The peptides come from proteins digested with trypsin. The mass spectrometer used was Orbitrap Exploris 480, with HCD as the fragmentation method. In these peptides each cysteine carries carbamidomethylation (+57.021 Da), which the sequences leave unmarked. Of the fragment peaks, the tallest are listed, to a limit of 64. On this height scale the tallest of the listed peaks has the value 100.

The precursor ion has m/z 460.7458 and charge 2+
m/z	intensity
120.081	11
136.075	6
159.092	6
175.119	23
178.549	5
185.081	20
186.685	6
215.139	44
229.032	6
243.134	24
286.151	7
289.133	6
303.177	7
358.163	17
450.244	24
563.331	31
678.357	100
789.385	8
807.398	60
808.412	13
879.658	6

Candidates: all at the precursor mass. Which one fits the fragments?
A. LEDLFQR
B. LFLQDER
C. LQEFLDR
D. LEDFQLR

(A)

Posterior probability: 99%
Assignments:
* 120.081 = immonium F
* 175.119 = y1
* 215.139 = a2
* 243.134 = b2
* 286.151 = y2-NH3
* 303.177 = y2
* 358.163 = b3
* 450.244 = y3
* 563.331 = y4
* 678.357 = y5
* 789.385 = y6-H2O
* 807.398 = y6